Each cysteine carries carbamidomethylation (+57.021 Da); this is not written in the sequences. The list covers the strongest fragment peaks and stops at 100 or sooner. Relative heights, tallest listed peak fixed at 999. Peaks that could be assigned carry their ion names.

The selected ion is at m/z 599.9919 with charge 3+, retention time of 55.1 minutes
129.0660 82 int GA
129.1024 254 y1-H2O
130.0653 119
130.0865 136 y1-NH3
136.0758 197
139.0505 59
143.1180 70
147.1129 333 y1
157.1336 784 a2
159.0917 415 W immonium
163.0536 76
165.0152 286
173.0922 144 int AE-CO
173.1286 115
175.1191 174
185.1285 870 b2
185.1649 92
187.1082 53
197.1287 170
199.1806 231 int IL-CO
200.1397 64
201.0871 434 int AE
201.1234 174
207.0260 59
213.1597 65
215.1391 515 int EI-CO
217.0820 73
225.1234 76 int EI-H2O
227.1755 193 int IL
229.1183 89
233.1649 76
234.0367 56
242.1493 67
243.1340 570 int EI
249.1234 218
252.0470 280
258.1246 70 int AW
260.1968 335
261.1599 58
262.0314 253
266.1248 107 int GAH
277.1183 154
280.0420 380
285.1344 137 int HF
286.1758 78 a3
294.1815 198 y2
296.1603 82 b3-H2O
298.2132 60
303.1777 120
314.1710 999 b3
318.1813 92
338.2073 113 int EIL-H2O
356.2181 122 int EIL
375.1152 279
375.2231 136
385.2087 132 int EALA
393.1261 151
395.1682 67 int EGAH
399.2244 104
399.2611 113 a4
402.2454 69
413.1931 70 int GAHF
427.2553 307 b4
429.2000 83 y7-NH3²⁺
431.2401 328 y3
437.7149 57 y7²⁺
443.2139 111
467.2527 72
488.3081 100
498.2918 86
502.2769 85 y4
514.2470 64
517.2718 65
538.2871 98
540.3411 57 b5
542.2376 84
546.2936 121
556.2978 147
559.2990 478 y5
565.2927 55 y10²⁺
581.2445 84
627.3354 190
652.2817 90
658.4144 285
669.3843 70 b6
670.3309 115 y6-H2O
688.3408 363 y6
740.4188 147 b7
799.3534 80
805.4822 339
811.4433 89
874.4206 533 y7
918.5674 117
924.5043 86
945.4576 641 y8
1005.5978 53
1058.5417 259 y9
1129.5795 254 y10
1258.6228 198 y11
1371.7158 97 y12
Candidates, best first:
- IAEILEALAWEGAHFK	high, 99%
Mods: none
Formula: C85H128N20O23
Precursor mass error: +4.3 ppm
Explained intensity: 61%
Protein: GTPase Obg (obg, B6EL43)
Position in protein: 297-312
Organism: Aliivibrio salmonicida
Neutral mass: 1796.954 Da
Residues whose order the peaks leave open: I1-A2

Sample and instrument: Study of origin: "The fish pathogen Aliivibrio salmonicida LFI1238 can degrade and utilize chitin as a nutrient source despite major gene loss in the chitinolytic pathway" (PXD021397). The sample originates from Aliivibrio salmonicida LFI1238. Experimental condition: strain: LFI1238; medium: minimal medium with 1% beta-chitin as sole carbon source; time: mid-exponential phase. The protease used was trypsin. The measurements used Q Exactive as the mass spectrometer and HCD for fragmentation.